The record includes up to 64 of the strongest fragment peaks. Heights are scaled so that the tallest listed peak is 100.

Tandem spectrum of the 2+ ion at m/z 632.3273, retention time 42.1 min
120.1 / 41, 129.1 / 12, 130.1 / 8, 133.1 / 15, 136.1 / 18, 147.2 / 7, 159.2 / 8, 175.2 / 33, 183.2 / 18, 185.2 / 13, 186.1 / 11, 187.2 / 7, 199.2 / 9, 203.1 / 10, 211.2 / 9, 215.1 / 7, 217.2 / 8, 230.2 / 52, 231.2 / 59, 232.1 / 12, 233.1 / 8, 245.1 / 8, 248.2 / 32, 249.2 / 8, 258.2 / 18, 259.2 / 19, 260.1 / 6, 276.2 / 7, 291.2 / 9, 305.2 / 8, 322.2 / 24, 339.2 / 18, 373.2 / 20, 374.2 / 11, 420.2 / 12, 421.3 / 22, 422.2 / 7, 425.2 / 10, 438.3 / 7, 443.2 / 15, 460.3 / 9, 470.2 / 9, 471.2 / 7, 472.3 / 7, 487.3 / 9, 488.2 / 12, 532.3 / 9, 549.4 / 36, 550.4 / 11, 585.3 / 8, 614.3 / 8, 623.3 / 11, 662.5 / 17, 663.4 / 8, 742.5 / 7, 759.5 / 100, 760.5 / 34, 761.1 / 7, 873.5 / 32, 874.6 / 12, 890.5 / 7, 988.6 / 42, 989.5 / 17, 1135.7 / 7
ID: QFDNPLQVFR (99%)
Mods: none
Monoisotopic mass: 1262.6408 Da
Mass error: -0.6 ppm
Share of listed intensity explained: 57%
Bonds covered: 9 of 9
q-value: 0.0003
Protein's organism: Apis mellifera
Observed mass: 1262.640 Da
Order taken from the database: none
Ion assignments:
- y1, 175.2
- y2, 322.2
- y3, 421.3
- y4, 549.4
- y5, 662.5
- y6, 759.5
- y7, 873.5
- y8, 988.6
- y9, 1135.7
- b2, 276.2
- y2-NH3, 305.2
- y4-NH3, 532.3
- y6-NH3, 742.5
- b2-H2O, 258.2
- b2-NH3, 259.2
- b3-H2O, 373.2
- b4-H2O, 487.3
- b4-NH3, 488.2
- b5-NH3, 585.3
- a2, 248.2
- p-H2O(2+), 623.3
- imm F, 120.1
- y3 13C, 422.2
- y4 13C, 550.4
- y5 13C, 663.4
- y6 13C, 760.5
- y7 13C, 874.6
- y8 13C, 989.5

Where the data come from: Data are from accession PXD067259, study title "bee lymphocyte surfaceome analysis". Material from Apis mellifera was analysed. Proteolysis: trypsin. Note that the data were acquired on Orbitrap Exploris 240 with HCD fragmentation. Fragment masses are of low resolution, good to about 0.5 m/z.